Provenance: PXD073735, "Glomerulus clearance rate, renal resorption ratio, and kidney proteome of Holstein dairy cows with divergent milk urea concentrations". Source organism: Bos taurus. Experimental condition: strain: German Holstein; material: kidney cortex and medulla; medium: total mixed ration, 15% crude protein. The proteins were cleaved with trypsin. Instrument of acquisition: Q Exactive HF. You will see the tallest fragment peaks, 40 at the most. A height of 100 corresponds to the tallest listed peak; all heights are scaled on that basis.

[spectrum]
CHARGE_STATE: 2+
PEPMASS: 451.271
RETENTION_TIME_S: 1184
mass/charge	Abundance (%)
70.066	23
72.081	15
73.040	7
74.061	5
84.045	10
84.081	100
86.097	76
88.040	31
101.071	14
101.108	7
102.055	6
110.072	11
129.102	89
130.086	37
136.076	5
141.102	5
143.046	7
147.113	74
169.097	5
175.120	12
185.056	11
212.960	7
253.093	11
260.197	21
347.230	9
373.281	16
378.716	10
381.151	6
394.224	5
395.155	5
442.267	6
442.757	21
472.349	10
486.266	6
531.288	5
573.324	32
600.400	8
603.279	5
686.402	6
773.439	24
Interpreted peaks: 147.113 -> y1, 260.197 -> y2, 347.230 -> y3, 573.324 -> y5, 686.402 -> y6, 773.439 -> y7, 129.102 -> y1-H2O, 130.086 -> y1-NH3, 101.108 -> a1, 442.267 -> p-H2O^2, 442.757 -> p-NH3^2, 70.066 -> immonium P, 84.045 -> immonium E-H2O, 84.081 -> immonium K-NH3, 86.097 -> immonium L/I, 102.055 -> immonium E
Candidates, best first:
- KSLPESLK - 99%
PTMs: none | Calculated monoisotopic mass: 900.5280 Da | Bonds covered: 6 of 7 | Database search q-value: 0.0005 | Precursor neutral mass: 900.527 Da | Stretches of unproven order: P4-E5